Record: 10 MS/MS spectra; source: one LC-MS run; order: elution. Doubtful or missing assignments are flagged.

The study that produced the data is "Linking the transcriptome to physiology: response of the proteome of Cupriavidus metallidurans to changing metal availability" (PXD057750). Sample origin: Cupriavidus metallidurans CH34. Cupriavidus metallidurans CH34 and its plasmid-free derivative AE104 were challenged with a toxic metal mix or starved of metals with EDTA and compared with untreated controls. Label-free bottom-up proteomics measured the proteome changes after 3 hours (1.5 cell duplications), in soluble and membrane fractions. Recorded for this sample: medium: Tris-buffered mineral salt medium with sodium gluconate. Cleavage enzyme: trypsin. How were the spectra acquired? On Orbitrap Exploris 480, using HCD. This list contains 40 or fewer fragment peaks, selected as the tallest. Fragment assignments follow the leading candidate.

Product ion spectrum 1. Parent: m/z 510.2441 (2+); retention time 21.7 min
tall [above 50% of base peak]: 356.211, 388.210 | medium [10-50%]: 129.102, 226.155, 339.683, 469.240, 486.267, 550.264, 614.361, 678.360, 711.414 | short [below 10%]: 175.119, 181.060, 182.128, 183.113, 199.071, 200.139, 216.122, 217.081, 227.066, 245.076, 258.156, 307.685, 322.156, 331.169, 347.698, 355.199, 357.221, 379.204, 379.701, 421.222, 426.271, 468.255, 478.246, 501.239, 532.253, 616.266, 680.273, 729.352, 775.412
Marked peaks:
175.119  y1
217.081  a2
226.155  internal-PK
227.066  b2-H2O
245.076  b2
258.156  y2-CH4SO
307.685  y5-CH4SO^2+
322.156  y2
331.169  y5-NH3^2+
339.683  y5^2+
355.199  internal-PKE
356.211  y6-CH4SO^2+
357.221  y3-CH4SO
379.204  y6-H2O^2+
379.701  y6-NH3^2+
388.210  y6^2+
421.222  y3
478.246  precursor-CH4SO^2+
486.267  y4-CH4SO
501.239  precursor-H2O^2+
532.253  y4-H2O
550.264  y4
614.361  y5-CH4SO
678.360  y5
711.414  y6-CH4SO
775.412  y6
Rank 1: EDPKEVM[Oxidation]R
Estimated probability: 0.99
Not ruled out: nothing close
PTMs: oxidation on M7

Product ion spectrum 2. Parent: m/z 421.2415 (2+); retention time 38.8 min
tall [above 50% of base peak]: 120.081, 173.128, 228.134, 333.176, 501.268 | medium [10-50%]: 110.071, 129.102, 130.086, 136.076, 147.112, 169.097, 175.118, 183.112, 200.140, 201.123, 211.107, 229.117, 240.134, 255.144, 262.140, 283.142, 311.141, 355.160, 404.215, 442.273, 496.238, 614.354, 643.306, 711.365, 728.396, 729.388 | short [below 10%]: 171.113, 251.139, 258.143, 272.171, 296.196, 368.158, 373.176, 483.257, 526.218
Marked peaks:
129.102  y1-H2O
130.086  y1-NH3
147.112  y1
169.097  internal-PA
200.140  a2
211.107  b2-NH3
228.134  b2
240.134  internal-PAA
251.139  y5^2+
262.140  y2
333.176  y3
355.160  internal-PAAD
404.215  y4
483.257  y5-H2O
501.268  y5
614.354  y6
711.365  y7-NH3
728.396  y7
Rank 1: LNLPAADK
Estimated probability: 0.99
Not ruled out: nothing close
PTMs: none

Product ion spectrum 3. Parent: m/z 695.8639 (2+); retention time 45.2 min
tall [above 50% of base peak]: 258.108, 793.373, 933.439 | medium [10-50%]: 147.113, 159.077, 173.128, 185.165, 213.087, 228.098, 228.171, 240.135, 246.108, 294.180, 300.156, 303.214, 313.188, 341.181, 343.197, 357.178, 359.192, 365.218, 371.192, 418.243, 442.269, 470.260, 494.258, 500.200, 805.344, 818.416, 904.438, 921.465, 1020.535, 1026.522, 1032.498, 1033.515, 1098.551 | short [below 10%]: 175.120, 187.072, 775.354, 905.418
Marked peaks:
147.113  y1
159.077  internal-GE-CO
187.072  internal-GE
228.171  internal-VK
258.108  b3
294.180  y2
300.156  internal-GEI
313.188  internal-KPS
343.197  a4
365.218  y3
371.192  b4
442.269  a5
470.260  b5
494.258  y4
500.200  internal-PSDEA
793.373  y7
904.438  y8-NH3
921.465  y8
1020.535  y9
Rank 1: AGEIVKPSDEAFK
Estimated probability: 0.99
Not ruled out: nothing close
PTMs: none

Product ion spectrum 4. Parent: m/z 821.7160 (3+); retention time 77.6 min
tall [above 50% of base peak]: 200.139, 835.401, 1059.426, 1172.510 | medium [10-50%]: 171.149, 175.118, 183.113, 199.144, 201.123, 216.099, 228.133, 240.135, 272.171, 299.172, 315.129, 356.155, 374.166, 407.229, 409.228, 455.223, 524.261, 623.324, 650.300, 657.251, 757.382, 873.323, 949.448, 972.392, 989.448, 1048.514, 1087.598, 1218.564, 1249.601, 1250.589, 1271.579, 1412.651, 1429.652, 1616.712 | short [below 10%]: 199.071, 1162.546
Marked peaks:
175.118  y1
200.139  a2
228.133  b2
272.171  y2
299.172  b3
315.129  internal-ANE
409.228  y3
524.261  y4
623.324  y5
835.401  y7
949.448  y8
1048.514  y9
1162.546  y10
1249.601  y11
1412.651  y12
Rank 1: NIAAANEYGFYSNVNPDVDHPR
Estimated probability: 0.99
Not ruled out: nothing close
PTMs: none

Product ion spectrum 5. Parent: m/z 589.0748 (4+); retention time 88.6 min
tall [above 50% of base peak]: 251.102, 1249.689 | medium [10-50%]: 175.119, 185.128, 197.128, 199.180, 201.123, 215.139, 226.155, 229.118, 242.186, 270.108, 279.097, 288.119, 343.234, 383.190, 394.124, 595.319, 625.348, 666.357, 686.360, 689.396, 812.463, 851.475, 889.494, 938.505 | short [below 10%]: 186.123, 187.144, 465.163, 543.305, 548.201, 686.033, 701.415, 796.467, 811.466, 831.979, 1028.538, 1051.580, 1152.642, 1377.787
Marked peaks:
175.119  y1
185.128  b2
187.144  internal-TL-CO
197.128  internal-TL-H2O
201.123  internal-LS
215.139  internal-TL
226.155  internal-KP
229.118  internal-ID
242.186  internal-LK
251.102  internal-DY-CO
270.108  internal-DAT-H2O
279.097  internal-DY
288.119  internal-DAT
343.234  internal-TLK
394.124  internal-DYD
465.163  internal-DYDA
595.319  y5
625.348  y11^2+
666.357  y6
686.033  y18^3+
689.396  y12^2+
796.467  y14^2+
831.979  y15^2+
851.475  y7
889.494  y16^2+
938.505  y8
1028.538  y18^2+
1051.580  y9
1152.642  y10
1249.689  y11
1377.787  y12
Rank 1: ALIDYDATLKPTLSK[Carbamidomethyl]AGYVTR
Estimated probability: 0.90
Not ruled out: nothing close
PTMs: carbamidomethylation on K15

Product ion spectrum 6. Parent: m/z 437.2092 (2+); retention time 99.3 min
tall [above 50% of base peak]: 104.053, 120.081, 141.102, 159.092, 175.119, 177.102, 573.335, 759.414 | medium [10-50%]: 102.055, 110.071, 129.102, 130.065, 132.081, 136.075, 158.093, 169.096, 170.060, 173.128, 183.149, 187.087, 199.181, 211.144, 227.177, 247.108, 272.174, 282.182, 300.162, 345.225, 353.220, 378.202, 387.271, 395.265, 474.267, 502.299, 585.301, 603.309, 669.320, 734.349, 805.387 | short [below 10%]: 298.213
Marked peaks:
120.081  immonium F
129.102  y1-H2O
177.102  a2
187.087  b2-H2O
378.202  y4
669.320  y7
Rank 1: GFGSFSSGK
Estimated probability: 0.55
Not ruled out: nothing close

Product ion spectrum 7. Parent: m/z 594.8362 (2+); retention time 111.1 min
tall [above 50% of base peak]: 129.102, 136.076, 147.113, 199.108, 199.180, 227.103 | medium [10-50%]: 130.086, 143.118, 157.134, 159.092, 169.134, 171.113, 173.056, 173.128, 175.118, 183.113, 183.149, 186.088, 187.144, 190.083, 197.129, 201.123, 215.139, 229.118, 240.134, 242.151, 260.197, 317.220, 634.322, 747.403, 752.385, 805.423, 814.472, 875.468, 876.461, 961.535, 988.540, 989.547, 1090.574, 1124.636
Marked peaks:
129.102  y1-H2O
130.086  y1-NH3
147.113  y1
173.128  a2
183.113  b2-H2O
201.123  b2
242.151  internal-LGA
317.220  y3
634.322  y6
747.403  y7
875.468  y9
988.540  y10
989.547  y10 isotope
Rank 1: VTLGAIMDAVAK
Estimated probability: 0.99
Not ruled out: nothing close
PTMs: none

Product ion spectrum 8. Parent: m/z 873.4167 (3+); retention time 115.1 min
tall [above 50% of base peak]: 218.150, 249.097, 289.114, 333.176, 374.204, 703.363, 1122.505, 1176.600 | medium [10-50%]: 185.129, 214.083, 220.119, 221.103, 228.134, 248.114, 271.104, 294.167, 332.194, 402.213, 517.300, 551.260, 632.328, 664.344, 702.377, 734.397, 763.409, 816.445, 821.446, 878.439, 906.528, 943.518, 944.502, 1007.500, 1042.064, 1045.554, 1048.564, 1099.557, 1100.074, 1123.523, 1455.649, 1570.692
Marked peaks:
294.167  b2
402.213  b7-H2O^2+
551.260  y4
664.344  y5
763.409  y6
821.446  b7
878.439  y7
1048.564  b9
1122.505  y9
1455.649  y12
1570.692  y13
Rank 1: HRVPMLSLNN[Deamidated]GFEDEDVINFDR
Estimated probability: 0.85
Not ruled out: nothing close
PTMs: deamidation on N10

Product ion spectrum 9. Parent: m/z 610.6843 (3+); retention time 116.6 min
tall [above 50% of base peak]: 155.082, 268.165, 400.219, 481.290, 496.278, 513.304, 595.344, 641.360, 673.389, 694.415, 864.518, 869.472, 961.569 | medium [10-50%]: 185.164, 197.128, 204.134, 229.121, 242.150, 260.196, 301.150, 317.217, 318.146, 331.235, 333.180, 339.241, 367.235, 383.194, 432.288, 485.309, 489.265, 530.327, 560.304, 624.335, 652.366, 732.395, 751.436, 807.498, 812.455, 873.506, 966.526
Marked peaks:
155.082  internal-PG
242.150  internal-IQ
260.196  y2
268.165  internal-PGL
301.150  b2
331.235  y3
367.235  internal-PGLV
383.194  b3-NH3
400.219  b3
481.290  y9^2+
485.309  a4
496.278  b4-NH3
513.304  b4
560.304  b10-NH3^2+
595.344  y5
624.335  b5-NH3
641.360  b5
694.415  y6
807.498  y7
864.518  y8
869.472  b7
961.569  y9
966.526  b8
Rank 1: [Carbamidomethyl]-KDVIQLDPGLVYTALK
Estimated probability: 0.55
Not ruled out: K[Carbamidomethyl]DVIQLDPGLVYTALK, 0.15
The fragments leave the site open.

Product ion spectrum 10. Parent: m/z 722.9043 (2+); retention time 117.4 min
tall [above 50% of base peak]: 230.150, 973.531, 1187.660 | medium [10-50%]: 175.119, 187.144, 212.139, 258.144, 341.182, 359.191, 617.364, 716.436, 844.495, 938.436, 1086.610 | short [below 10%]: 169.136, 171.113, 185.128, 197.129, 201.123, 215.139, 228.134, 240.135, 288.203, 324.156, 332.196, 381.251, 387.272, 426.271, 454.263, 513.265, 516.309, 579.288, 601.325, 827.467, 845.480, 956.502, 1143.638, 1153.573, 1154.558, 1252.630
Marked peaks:
175.119  y1
187.144  internal-LT-CO
197.129  internal-LT-H2O
201.123  internal-VT
215.139  internal-LT
228.134  internal-QV
230.150  a2
240.135  b2-H2O
258.144  b2
288.203  y2
341.182  b3-H2O
359.191  b3
387.272  y3
454.263  b4-H2O
516.309  y4
601.325  b5
617.364  y5
716.436  y6
827.467  y7-NH3
844.495  y7
956.502  y8-NH3
973.531  y8
1086.610  y9
1187.660  y10
Rank 1: [Carbamidomethyl]-SLTIEQVTEVLR
Estimated probability: 0.70
Not ruled out: nothing close